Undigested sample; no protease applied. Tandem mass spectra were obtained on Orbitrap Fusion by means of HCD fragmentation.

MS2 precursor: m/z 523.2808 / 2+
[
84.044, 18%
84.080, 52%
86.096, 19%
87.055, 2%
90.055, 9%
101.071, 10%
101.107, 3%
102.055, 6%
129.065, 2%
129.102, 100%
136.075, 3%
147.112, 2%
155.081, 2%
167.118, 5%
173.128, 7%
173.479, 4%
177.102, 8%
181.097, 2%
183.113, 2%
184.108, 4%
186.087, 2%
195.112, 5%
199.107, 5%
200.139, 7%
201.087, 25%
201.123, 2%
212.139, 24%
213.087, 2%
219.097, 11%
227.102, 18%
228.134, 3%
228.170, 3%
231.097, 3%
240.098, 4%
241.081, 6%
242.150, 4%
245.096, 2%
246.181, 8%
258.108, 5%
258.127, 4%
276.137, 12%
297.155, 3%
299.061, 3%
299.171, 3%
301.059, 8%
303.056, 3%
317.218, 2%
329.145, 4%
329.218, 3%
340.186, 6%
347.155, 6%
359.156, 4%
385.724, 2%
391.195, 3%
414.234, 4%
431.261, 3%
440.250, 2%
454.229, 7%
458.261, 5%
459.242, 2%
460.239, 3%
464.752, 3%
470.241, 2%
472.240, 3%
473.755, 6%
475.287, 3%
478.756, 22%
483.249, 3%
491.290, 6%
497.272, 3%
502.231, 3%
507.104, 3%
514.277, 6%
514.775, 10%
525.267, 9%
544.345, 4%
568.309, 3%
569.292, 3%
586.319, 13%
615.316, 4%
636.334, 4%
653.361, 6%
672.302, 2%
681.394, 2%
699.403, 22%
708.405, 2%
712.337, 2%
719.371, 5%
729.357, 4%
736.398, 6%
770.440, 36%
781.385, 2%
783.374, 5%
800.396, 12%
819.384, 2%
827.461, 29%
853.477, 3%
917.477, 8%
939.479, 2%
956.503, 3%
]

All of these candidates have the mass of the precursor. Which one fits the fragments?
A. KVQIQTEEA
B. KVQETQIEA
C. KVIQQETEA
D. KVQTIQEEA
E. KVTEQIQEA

E, peptide KVTEQIQEA.

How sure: 99%
Labelled peaks: 84.044 = Imm-E-H2O, 84.080 = Imm-K-NH3, 86.096 = Imm-L/I, 90.055 = y1, 101.071 = Imm-Q, 101.107 = a1, 102.055 = Imm-E, 201.087 = y2-H2O, 219.097 = y2, 228.170 = b2, 329.145 = y3-H2O, 329.218 = b3, 347.155 = y3, 359.156 = internal TEQ, 414.234 = b7^2, 440.250 = b4-H2O, 458.261 = b4, 460.239 = y4, 470.241 = b8-NH3^2, 472.240 = internal TEQI, 478.756 = b8^2, 514.277 = precursor-H2O^2, 568.309 = b5-H2O, 569.292 = b5-NH3, 586.319 = b5, 681.394 = b6-H2O, 699.403 = b6, 827.461 = b7, 939.479 = b8-NH3, 956.503 = b8
Likely also present: KM[+15.9949]PEINAKV [z=2] - 246.181 = y2, 276.137 = b2, 317.218 = y3, 431.261 = y4, 502.231 = b4, 544.345 = y5, 615.316 = b5, 729.357 = b6, 770.440 = y7, 800.396 = b7, 917.477 = y8